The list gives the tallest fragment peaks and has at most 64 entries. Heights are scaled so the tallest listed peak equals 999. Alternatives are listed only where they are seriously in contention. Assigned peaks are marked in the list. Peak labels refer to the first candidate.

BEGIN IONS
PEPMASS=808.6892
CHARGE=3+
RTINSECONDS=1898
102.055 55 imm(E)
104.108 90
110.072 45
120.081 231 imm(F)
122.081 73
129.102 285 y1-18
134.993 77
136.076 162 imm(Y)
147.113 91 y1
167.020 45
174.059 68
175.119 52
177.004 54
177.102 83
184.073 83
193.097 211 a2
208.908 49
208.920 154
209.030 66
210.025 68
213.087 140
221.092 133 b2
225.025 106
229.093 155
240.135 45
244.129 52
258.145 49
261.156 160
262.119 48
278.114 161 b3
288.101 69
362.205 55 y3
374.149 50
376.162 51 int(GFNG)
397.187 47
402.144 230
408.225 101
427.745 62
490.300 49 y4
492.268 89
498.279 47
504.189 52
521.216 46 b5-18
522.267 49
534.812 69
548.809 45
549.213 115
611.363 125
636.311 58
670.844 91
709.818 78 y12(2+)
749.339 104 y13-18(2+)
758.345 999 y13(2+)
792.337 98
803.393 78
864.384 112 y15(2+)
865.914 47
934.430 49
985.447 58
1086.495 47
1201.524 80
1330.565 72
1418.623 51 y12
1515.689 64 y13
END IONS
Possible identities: {"GYGFNGTPDPPEEEAEEDKNTK": 0.90}
Mods: none
Precursor error: +2.3 ppm
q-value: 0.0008
Organism: Macrostomum lignano
Neutral mass: 2423.046 Da
Residues the ladder does not order: G1-Y2, F4-T7, P8-D9, P11-D18, N20-T21

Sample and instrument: The material is from Macrostomum lignano. Protein digestion was performed with trypsin. MS/MS on Q Exactive, fragmentation by HCD.